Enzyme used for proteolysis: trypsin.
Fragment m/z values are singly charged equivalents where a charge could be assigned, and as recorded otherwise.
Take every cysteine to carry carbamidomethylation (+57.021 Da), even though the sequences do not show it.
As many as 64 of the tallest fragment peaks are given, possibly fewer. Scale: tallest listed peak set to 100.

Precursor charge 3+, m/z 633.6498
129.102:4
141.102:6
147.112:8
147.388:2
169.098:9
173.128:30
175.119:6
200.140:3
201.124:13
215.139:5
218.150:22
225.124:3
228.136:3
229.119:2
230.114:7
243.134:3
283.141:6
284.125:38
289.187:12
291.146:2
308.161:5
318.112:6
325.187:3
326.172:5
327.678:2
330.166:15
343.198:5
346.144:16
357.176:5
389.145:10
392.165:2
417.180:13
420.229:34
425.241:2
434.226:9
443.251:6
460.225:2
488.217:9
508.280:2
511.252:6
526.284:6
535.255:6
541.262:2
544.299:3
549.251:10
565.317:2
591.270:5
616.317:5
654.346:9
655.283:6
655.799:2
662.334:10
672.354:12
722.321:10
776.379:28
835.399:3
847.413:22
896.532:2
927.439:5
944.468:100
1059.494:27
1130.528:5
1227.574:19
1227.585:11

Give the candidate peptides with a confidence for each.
{"TVELTQPADPANLDSEAK": 0.99}

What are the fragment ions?
mz,ion
129.10,y1-H2O
141.10,int. PA-CO
147.11,y1
169.10,int. PA
173.13,a2
200.14,y2-H2O
201.12,b2
215.14,int. LT
218.15,y2
225.12,int. EL-H2O
228.14,int. NL
229.12,int. VE
230.11,int. TQ
243.13,int. EL
283.14,int. PAN
284.13,int. PAD
325.19,int. LTQ-H2O
330.17,b3
343.20,int. LTQ
425.24,b4-H2O
434.23,y4
443.25,b4
511.25,int. PANLD
526.28,b5-H2O
544.30,b5
549.25,y5
654.35,b6-H2O
662.33,y6
672.35,b6
776.38,y7
847.41,y8
927.44,y9-NH3
944.47,y9
1059.49,y10
1130.53,y11
1227.59,y12

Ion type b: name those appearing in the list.
b2, b3, b4, b5 and b6.